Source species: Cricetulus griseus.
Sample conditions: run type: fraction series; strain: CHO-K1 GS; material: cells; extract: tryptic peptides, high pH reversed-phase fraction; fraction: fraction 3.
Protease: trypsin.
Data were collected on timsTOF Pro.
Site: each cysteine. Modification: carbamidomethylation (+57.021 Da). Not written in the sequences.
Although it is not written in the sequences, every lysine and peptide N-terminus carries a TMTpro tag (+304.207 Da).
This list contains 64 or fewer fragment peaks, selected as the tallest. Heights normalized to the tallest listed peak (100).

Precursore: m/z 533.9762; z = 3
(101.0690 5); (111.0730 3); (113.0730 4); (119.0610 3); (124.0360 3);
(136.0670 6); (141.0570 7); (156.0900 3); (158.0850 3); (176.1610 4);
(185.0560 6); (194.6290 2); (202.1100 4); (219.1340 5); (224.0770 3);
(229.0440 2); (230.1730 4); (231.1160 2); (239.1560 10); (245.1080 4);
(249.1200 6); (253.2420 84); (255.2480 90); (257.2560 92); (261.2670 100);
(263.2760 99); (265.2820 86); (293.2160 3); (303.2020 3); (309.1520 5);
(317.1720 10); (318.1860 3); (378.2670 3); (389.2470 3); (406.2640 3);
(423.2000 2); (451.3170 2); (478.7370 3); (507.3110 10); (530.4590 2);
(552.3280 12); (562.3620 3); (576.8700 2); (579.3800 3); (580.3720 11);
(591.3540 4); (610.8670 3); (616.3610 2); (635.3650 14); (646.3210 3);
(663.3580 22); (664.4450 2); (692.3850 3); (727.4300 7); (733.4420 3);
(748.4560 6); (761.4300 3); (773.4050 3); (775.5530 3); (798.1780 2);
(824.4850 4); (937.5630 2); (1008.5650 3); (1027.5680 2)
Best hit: TEQLPFEK (prob. 90%)
Formula: C61[13C]14H120N12[15N]4O21
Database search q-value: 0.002
Assignments: 378.2670 = a1, 406.2640 = b1, 451.3170 = y1, 507.3110 = a2, 562.3620 = y2-H2O, 580.3720 = y2, 635.3650 = a3, 663.3580 = b3, 727.4300 = y3, 824.4850 = y4, 937.5630 = y5